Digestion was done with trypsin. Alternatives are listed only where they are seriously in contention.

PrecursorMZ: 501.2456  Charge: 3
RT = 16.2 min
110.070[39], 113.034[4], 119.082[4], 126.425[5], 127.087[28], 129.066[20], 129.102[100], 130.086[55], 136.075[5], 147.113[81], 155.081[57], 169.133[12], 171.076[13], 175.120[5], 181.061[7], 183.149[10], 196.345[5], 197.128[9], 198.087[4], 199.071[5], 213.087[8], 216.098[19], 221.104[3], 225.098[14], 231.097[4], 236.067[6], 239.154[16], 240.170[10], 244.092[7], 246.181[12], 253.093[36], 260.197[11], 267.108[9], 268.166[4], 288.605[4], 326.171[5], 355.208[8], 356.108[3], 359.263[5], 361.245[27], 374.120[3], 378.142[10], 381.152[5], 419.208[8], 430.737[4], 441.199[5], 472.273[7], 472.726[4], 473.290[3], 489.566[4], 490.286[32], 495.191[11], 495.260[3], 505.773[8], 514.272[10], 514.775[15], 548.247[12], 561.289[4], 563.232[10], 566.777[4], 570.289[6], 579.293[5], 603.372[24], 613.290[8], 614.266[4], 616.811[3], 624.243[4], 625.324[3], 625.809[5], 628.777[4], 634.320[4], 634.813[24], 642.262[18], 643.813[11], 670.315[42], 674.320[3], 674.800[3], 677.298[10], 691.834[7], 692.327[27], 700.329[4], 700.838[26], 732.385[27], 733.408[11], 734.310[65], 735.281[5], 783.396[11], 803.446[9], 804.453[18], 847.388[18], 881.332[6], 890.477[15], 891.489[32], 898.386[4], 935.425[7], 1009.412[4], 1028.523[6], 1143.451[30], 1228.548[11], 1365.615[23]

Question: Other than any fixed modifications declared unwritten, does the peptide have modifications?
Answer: Modifications to report: none.

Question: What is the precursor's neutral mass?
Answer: A neutral mass of 1500.715 Da follows from (m/z − 1.00728) × 3.

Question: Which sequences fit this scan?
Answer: DHQNFKEEDIVK
How sure: probable

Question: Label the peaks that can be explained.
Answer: 110.070 (imm(H)); 129.102 (y1-18); 130.086 (y1-17); 147.113 (y1); 225.098 (a2); 246.181 (y2); 253.093 (b2); 356.108 (EED-18 internal); 359.263 (y3); 374.120 (EED internal); 381.152 (b3); 430.737 (y7^2+); 441.199 (b7-18^2+); 495.191 (b4); 495.260 (y8-18^2+); 561.289 (y9^2+); 563.232 (b9-18^2+); 614.266 (a5); 616.811 (y10-17^2+); 624.243 (b5-18); 625.324 (y10^2+); 628.777 (b10^2+); 642.262 (b5); 732.385 (y6); 1143.451 (b9)
Likely also present: TNEEHSAEIETLK (3+, m/z 500.91): 216.098 (b2); 260.197 (y2); 361.245 (y3); 490.286 (y4); 603.372 (y5); 803.446 (y7); 890.477 (y8)